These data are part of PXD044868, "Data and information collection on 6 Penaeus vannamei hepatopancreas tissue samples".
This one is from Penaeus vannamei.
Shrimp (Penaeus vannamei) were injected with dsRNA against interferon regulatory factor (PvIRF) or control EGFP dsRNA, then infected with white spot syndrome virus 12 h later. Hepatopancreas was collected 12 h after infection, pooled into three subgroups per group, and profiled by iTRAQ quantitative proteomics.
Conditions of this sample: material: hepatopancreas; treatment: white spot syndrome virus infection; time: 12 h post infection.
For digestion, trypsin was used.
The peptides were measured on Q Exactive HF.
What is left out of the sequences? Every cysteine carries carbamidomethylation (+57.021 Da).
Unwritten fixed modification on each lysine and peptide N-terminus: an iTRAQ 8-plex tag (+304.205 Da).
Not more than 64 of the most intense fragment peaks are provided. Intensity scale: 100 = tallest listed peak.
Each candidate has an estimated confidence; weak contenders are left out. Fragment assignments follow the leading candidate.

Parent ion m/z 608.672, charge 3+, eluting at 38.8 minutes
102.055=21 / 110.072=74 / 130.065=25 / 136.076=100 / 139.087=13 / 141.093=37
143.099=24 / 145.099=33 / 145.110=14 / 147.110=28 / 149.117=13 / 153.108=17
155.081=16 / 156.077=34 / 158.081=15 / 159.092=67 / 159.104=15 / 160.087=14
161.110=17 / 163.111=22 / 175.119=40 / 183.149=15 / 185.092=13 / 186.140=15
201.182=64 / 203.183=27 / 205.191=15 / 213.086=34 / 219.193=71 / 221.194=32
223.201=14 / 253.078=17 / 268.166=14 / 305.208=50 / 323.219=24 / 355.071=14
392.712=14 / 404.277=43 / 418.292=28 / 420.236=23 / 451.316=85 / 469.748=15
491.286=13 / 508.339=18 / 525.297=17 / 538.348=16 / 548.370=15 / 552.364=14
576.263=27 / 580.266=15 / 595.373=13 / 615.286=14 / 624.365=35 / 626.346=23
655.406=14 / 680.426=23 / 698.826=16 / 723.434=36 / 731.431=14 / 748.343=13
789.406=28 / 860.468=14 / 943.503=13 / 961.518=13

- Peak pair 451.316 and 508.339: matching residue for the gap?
  Taking the difference yields 57.023, in agreement with glycine (G), residue mass 57.021.

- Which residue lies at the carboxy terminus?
  Lysine, written K.

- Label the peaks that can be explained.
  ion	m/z
immonium Y	136.076
y1	451.316
b4	723.434
b3	624.365
y2	508.339
b2	525.297
y3	595.373

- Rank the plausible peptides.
  YGVVIYDDSGK
P(correct): 99%

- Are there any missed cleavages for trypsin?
  Missed sites: 0.

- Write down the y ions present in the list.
  y1, y2 and y3.